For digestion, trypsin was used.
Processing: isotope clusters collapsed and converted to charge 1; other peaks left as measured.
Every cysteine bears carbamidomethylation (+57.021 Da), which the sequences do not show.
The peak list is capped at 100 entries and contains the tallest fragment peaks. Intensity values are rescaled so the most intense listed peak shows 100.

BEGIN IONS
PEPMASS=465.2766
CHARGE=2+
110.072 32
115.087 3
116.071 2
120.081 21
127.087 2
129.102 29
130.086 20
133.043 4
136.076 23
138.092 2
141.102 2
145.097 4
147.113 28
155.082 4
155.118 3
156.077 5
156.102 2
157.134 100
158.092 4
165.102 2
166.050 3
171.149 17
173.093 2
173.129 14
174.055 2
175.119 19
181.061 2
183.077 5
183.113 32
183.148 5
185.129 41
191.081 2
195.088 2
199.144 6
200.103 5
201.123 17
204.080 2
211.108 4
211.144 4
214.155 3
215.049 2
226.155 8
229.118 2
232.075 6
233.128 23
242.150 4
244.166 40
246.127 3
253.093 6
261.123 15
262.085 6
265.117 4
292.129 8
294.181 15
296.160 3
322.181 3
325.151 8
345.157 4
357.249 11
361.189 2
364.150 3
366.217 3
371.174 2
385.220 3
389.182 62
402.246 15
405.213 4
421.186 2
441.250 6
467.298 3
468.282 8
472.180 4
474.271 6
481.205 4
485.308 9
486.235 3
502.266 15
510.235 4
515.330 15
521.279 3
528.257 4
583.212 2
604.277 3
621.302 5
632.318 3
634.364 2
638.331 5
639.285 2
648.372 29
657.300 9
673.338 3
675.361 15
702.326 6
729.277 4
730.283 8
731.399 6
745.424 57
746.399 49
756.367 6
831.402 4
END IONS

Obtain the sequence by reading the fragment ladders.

Precursor m/z 465.2766, charge 2+, neutral mass 928.539 Da.

Take water plus a proton (19.018) as the start and read the y series from the C-terminus:
y1 147.113: +128.095 = K
y2 244.166: +97.053 = P
y3 357.249: +113.083 = L/I
y4 485.308: +128.059 = Q
y5 648.372: +163.064 = Y
y6 745.424: +97.052 = P
From the final y ion to the whole peptide (MH+): 184.12 = a gap that fits A + L/I (order open)

The steps fix [gap 184.12]PYQLPK, where a mass stands for residues that they leave open. Any L could be I.

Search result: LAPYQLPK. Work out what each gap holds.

- LA: calculated 184.121, observed 184.12
Its calculated mass is 928.538 Da, and the precursor gives 928.539.

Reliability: confident
Ion assignments:
y1-H2O	129.10
y1-NH3	130.09
Imm-Y	136.08
y1	147.11
a2	157.13
b2	185.13
y2-H2O	226.16
y2	244.17
y3	357.25
internal PYQ	389.18
internal YQL	405.21
y4-H2O	467.30
y4-NH3	468.28
y4	485.31
internal PYQL	502.27
y5	648.37
y6	745.42